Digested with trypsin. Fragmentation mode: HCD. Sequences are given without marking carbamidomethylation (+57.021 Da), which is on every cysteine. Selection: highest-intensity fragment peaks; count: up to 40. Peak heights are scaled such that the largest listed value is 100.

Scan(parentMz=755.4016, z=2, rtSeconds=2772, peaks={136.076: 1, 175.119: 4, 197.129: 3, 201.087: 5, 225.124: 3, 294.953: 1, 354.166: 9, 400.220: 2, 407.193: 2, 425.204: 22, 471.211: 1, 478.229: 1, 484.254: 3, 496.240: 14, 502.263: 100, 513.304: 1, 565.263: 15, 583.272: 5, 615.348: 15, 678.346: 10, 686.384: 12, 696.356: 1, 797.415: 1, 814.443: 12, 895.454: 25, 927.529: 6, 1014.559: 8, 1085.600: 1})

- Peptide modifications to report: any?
  Yes. To report: cyclisation to pyroglutamate on the N-terminus.

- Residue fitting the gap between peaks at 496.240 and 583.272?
  Spacing 87.032 -> serine (S), residue mass 87.032.

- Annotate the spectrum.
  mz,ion
175.119,y1
197.129,a2
201.087,int(EA)
225.124,b2
354.166,b3
400.220,int(ASLQ)
407.193,b4-H2O
425.204,b4
478.229,b5-H2O
484.254,y4-H2O
496.240,b5
502.263,y4
565.263,b6-H2O
583.272,b6
615.348,y5
678.346,b7-H2O
686.384,y6
696.356,b7
797.415,y7-NH3
814.443,y7
895.454,b9
927.529,y8
1014.559,y9
1085.600,y10

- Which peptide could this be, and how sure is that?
  [-17.0265]-QLEAASLQAIPTER
Confidence: near certain